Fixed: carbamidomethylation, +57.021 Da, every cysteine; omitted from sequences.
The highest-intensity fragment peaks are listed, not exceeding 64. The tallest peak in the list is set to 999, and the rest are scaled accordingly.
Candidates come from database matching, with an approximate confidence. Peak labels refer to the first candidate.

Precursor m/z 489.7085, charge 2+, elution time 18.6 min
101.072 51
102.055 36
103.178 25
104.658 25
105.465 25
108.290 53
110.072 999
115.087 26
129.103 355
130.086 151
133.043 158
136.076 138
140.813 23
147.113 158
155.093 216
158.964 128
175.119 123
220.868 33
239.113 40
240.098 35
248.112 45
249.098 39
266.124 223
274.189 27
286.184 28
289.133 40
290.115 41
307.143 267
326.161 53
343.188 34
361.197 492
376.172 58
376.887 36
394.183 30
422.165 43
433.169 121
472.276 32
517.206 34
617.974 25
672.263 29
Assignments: 147.113 y1; 307.143 y2; 422.165 y3; 266.124 b2; 394.183 b3; 672.263 b5; 129.103 y1-H2O; 130.086 y1-NH3; 289.133 y2-H2O; 290.115 y2-NH3; 248.112 b2-H2O; 249.098 b2-NH3; 376.172 b3-H2O; 101.072 Q immonium; 110.072 H immonium; 133.043 C(cam) immonium; 136.076 Y immonium
Assignment: HQQYDCK, almost certain
Chemical formula: C40H59N13O14S | Calculated mass: 977.4025 Da | Error: -0.1 ppm | Explained intensity: 63% | Cleavages seen: 5 of 6 | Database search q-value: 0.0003 | Source protein: Active breakpoint cluster region-related protein (Abr, Q5SSL4) | Residues: 341-347 | Precursor neutral mass: 977.402 Da | Residues the ladder does not order: H1-Q2

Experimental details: Taxon: Mus musculus. Conditions of this sample: strain: C57BL/6J; material: hippocampus; time: 7 days after status epilepticus induction. Proteins were digested with trypsin. Instrument for these spectra: Q Exactive.